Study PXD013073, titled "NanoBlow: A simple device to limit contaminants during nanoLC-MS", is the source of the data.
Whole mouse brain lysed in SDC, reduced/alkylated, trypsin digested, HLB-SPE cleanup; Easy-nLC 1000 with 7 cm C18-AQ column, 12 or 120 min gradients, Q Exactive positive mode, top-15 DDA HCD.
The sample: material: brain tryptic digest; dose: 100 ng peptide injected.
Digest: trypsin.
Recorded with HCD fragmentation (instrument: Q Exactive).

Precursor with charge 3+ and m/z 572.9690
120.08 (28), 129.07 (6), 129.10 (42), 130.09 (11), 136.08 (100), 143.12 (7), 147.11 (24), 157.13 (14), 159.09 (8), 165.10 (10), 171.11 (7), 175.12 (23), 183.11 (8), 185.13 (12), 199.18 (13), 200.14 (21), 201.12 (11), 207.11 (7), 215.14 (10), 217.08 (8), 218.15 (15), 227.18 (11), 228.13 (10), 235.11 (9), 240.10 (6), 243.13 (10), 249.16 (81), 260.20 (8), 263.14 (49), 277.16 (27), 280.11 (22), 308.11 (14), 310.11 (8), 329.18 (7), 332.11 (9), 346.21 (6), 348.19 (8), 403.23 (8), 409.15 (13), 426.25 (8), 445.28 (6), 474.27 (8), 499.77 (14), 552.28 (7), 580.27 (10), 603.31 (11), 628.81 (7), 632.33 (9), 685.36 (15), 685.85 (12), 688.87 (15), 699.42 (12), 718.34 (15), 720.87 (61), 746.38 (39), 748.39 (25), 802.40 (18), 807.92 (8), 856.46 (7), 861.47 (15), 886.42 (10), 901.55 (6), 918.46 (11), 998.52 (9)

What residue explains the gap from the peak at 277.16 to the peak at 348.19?
For a gap of 71.03, the match is alanine (A), with residue mass 71.04.

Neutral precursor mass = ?
1715.885 Da, i.e. (m/z − 1.00728) × 3.

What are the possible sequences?
LYALEEHLSSEVQAK
Est. probability: 0.99

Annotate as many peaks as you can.
147.11 y1, 218.15 y2, 346.21 y3, 445.28 y4, 748.39 y7, 861.47 y8, 998.52 y9, 499.77 y9^2, 628.81 y11^2, 685.36 y12^2, 720.87 y13^2, 802.40 y14^2, 277.16 b2, 348.19 b3, 129.10 y1-18, 130.09 y1-17, 200.14 y2-18, 201.12 y2-17, 329.18 y3-17, 249.16 a2, 157.13 internal AL-28, 185.13 internal AL, 207.11 internal YA-28, 215.14 internal LE-28, 217.08 internal SE, 228.13 internal VQ, 235.11 internal YA, 243.13 internal LE, 136.08 imm Y

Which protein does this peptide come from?
Rho-associated protein kinase 2 (Rock2, P70336), residues 449 to 463.

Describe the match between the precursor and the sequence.
Calculation gives m/z 572.9649, hence an error of +7.1 ppm.